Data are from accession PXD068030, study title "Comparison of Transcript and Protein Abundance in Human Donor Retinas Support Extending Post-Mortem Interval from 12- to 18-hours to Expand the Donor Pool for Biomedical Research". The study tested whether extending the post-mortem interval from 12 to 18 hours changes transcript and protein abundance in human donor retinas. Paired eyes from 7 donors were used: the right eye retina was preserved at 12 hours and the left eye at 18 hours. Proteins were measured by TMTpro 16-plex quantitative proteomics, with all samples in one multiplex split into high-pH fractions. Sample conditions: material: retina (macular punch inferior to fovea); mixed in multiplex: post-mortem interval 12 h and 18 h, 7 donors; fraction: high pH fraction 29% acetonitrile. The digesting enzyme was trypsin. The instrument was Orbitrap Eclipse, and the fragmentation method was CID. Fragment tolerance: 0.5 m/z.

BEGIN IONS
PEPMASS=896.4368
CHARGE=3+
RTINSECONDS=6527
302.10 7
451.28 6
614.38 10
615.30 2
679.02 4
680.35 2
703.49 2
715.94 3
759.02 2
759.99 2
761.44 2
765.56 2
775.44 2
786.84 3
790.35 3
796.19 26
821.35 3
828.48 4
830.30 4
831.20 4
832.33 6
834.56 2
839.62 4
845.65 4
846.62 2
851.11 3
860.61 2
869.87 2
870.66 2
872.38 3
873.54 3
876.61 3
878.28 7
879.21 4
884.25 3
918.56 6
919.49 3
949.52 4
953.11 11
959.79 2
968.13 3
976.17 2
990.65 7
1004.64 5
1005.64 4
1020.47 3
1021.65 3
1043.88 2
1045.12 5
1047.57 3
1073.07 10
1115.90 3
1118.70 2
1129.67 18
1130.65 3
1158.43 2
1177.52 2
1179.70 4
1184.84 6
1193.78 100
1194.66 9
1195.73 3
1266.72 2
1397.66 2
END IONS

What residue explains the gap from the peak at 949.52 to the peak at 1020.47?
The separation is 70.95, consistent with alanine (A) at residue mass 71.04.

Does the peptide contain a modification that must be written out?
Yes, report a TMTpro tag on the N-terminus.

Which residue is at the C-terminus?
Residue: tryptophan (W).

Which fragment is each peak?
y2 +PW 302.10; y5 +HIQ 680.35; y9 1177.52; y14^2 869.87; b6 949.52; b7 +A 1020.47; b10 +FDD 1397.66; b16^2 1073.07; b17^2 +I 1129.67; b18^2 +Q 1193.78; b18^3 796.19

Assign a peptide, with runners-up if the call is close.
[+304.2071]-VMEGLDAFDDLMQHTHIQPW
Reliability: 0.99

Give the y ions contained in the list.
y2, y5, y9 and y14.